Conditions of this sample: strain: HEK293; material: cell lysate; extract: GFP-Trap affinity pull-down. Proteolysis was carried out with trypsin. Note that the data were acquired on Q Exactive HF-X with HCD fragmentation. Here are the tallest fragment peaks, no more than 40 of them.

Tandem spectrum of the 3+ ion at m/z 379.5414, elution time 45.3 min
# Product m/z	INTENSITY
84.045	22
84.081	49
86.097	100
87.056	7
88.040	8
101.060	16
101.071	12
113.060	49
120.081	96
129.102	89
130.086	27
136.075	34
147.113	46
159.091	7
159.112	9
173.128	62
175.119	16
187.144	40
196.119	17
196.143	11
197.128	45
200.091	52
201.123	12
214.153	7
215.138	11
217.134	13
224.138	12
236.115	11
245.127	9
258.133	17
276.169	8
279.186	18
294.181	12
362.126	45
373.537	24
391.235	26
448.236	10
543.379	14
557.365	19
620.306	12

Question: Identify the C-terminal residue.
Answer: K = lysine.

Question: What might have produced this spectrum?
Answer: QLFKDNPFK (0.99)

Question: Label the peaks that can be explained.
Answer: [(147.113, "y1"), (294.181, "y2"), (391.235, "y3"), (196.119, "y3(2+)"), (620.306, "y5"), (448.236, "y7(2+)"), (129.102, "y1-H2O"), (130.086, "y1-NH3"), (276.169, "y2-H2O"), (224.138, "b2-H2O"), (101.071, "a1"), (214.153, "a2"), (373.537, "precursor-H2O(3+)"), (84.045, "imm(Q-NH3)"), (84.081, "imm(K-NH3)"), (86.097, "imm(L/I)"), (87.056, "imm(N)"), (88.040, "imm(D)"), (120.081, "imm(F)")]

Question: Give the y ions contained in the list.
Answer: y1, y2, y3, y5 and y7.

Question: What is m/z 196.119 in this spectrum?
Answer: m/z 196.119: y3(2+), the last 3 residues (PFK), charge 2+.

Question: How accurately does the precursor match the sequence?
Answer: m/z calculated: 379.5415. Resulting error: -0.2 ppm.